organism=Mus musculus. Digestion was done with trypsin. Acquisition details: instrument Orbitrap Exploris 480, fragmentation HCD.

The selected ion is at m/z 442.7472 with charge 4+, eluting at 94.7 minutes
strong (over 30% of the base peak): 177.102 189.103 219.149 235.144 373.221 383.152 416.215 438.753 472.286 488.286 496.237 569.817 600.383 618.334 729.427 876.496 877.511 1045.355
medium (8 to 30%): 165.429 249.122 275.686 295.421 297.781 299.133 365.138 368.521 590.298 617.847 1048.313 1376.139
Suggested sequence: TSQVTLYVFEKVPTR
ID confidence: high
Modified residues: none; Calculated mass: 1766.9567 Da; Mass error: +1.7 ppm; Matched intensity: 49%; Bonds covered: 8 of 14; Protein's organism: Mus musculus
Fragment ions: y3 (373.221) | y4 (472.286) | y5 (600.383) | y6 (729.427) | y7 (876.496) | y7++ (438.753) | y8++ (488.286) | y9++ (569.817) | b4 (416.215) | y10-NH3++ (617.847) | b3-H2O (299.133)